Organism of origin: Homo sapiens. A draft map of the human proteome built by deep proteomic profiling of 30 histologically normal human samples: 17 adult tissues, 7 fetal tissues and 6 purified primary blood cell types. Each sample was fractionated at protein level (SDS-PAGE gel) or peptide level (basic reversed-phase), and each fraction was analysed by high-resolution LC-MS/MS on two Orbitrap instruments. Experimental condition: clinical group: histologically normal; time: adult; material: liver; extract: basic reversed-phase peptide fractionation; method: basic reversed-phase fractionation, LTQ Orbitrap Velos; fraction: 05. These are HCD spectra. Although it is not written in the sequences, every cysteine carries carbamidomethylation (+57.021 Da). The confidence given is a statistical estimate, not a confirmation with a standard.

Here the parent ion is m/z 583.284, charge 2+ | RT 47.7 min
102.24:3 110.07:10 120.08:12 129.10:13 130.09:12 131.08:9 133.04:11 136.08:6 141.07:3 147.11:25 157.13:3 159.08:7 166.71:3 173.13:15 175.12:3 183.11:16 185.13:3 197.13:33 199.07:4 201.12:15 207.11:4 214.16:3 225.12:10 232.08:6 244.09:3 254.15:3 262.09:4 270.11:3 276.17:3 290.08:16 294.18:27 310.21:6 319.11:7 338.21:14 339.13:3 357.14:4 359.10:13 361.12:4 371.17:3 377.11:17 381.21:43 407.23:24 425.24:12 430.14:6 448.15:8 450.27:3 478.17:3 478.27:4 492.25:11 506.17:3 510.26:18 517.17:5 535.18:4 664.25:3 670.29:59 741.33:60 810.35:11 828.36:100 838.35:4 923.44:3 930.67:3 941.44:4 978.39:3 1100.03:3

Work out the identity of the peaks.
147.11 = y1+ +K; 294.18 = y2+ +F; 381.21 = y3+ +S; 510.26 = y4+ +E; 670.29 = y5+ +C; 741.33 = y6+ +A; 371.17 = y6++; 828.36 = y7+ +S; 225.12 = b2+ +[Gln->pyro-Glu]-QL; 338.21 = b3+ +L; 425.24 = b4+ +S; 129.10 = y1-H2O+; 130.09 = y1-NH3+; 276.17 = y2-H2O+; 492.25 = y4-H2O+; 810.35 = y7-H2O+; 207.11 = b2-H2O+; 407.23 = b4-H2O+; 478.27 = b5-H2O+; 197.13 = a2+; 310.21 = a3+; 131.08 = internal SA-CO; 141.07 = internal SA-H2O; 159.08 = internal SA; 173.13 = internal LS-CO; 183.11 = internal LS-H2O; 201.12 = internal LS; 232.08 = internal AC; 262.09 = internal CE-CO; 290.08 = internal CE; 319.11 = internal SAC; 359.10 = internal CES-H2O; 361.12 = internal ACE; 377.11 = internal CES; 448.15 = internal SACE; 120.08 = imm(F); 133.04 = imm(C(cam))

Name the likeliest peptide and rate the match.
[Gln->pyro-Glu]-QLLSACESFK
Estimated confidence: 99%

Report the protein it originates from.
Nicotinamide N-methyltransferase (NNMT, P40261), residues 70 to 79.

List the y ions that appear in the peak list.
y1, y2, y3, y4, y5, y6 and y7.

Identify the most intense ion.
m/z 828.36 is identified as y7+, representing the last 7 residues (SACESFK), charge 1+.